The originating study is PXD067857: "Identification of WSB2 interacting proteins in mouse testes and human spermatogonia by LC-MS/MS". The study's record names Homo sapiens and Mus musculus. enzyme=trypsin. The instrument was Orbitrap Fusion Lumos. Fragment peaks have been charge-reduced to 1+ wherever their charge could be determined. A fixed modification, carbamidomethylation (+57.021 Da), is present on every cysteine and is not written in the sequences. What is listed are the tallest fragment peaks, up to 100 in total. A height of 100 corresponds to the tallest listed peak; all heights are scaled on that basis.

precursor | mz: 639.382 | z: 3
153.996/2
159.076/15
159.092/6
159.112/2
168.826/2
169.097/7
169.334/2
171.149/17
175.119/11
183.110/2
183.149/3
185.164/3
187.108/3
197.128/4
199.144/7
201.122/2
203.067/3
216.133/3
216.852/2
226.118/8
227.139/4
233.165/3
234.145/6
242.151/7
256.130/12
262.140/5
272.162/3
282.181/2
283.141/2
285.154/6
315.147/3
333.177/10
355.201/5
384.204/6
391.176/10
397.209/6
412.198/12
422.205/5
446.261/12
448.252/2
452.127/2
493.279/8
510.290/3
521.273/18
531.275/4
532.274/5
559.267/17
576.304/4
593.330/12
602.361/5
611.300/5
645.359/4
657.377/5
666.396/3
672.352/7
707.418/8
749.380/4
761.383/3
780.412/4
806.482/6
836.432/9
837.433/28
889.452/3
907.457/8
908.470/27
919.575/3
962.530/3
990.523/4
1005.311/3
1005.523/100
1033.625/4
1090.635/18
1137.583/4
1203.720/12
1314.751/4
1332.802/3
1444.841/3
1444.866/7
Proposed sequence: VVSSVLQLGNIVFKKER
Assignment confidence: 0.99
Other candidates: none
Elemental formula: C87H150N24O24; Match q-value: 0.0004
Assignments: [(171.149, "a2"), (175.119, "y1"), (199.144, "b2"), (272.162, "y4-17^2+"), (285.154, "internal-LGN"), (355.201, "b4-18"), (602.361, "y10^2+"), (657.377, "y11-18^2+"), (666.396, "y11^2+"), (707.418, "y5"), (806.482, "y6"), (919.575, "y7"), (1033.625, "y8"), (1090.635, "y9"), (1203.720, "y10"), (1314.751, "y11-17"), (1444.866, "y12")]